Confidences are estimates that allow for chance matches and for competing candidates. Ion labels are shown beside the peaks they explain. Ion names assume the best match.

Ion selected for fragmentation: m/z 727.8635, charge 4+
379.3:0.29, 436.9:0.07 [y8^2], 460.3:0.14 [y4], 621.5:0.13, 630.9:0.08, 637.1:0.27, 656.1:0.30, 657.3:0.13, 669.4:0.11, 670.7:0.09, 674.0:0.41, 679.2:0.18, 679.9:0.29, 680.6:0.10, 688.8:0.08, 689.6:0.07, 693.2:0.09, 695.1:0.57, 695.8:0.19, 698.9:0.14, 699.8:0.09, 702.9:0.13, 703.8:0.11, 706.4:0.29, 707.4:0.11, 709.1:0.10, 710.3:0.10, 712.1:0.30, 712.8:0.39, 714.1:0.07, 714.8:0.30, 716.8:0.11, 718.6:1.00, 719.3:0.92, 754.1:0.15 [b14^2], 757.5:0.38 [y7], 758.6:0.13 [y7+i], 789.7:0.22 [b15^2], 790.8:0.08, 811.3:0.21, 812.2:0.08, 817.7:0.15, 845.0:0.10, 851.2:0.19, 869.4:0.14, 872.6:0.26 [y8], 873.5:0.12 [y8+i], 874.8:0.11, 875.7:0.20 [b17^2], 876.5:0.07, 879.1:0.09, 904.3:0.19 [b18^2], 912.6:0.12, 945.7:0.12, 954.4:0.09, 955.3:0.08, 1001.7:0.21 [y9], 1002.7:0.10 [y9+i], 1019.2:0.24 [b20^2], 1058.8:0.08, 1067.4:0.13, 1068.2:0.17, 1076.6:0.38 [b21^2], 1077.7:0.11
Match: LGSPARHS[Phospho]PLDVPVAGDGTEDPSLTALR
Reliability: 0.65
Other possibilities: LGS[Phospho]PARHSPLDVPVAGDGTEDPSLTALR (confidence 0.30)
The fragments leave the site open.
Protein match: Palmdelphin (Palmd, Q9JHU2) | Residues: 513-540 | Taxon: Mus musculus

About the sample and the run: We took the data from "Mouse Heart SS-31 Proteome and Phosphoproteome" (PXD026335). Organism(s): Mus musculus. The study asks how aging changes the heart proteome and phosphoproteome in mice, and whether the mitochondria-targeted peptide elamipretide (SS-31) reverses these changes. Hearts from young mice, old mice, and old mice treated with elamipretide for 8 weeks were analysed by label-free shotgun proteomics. Digestion: trypsin. Frag. method: CID. Low-resolution MS/MS; allow 0.5 m/z on fragment masses.